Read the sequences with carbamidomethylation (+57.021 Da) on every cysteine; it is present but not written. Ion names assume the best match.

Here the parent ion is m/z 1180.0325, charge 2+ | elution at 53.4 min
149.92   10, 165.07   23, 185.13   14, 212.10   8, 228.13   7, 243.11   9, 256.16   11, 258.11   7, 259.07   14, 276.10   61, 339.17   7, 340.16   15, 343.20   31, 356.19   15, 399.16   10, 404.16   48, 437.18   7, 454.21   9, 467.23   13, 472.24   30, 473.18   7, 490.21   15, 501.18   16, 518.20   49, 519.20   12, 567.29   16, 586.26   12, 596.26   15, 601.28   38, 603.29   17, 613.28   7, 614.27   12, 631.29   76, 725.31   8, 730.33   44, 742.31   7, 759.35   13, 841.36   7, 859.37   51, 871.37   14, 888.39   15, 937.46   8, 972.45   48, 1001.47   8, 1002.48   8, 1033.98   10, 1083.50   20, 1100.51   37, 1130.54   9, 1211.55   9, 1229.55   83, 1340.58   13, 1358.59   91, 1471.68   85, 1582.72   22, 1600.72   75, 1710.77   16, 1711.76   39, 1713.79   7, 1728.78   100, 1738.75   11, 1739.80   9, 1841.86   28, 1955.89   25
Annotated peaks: y14 1728.78, y11 1358.59, y12 1471.68, y10 1229.55, b5 631.29, y13 1600.72, b2 276.10, y7 859.37, b4 518.20, b3 404.16, y8 972.45, y6 730.33, y14-NH3 1711.76, y5 601.28, y9 1100.51, y3 343.20, y4 472.24, y15 1841.86, y13-H2O 1582.72, a5 603.29, y14-H2O 1710.77, b5-CH4SO 567.29, b4-NH3 501.18, b7 888.39, b3-CH4SO 340.16, a4 490.21, QNI internal 356.19, b2-NH3 259.07, y1 185.13, y11-H2O 1340.58, b6 759.35, y2 256.16, y17-NH3^2+ 1033.98, QN internal 243.11, b4-CH4SO 454.21, y10-H2O 1211.55, b2-CH4SO 212.10, b8 M+1 1002.48, b8 1001.47, b5-H2O 613.28, QE internal 258.11, NI internal 228.13, b6-NH3 742.31, y7-H2O 841.36
Best candidate: M(+15.99)QQNIQELEEQLEEEESAR(+10.01)
Confidence: very high
Mods: oxidation on M1 and a heavy SILAC label on R19 | Elemental formula: C88[13C]6H153N23[15N]4O41S | Mass error: -0.7 ppm | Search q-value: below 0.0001 | Precursor neutral mass: 2358.050 Da | Residues whose order the peaks leave open: M1-Q2

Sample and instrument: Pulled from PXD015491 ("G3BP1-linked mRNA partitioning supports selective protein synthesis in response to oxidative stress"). Sample organism: Homo sapiens. Sample conditions: strain: PC-3; material: cells; extract: streptavidin pull-down of APEX-biotinylated proteins; silac mix: light empty-vector APEX control and heavy APEX-G3BP1. Protein cleavage by trypsin. Spectra were recorded on Orbitrap Fusion Lumos using HCD fragmentation.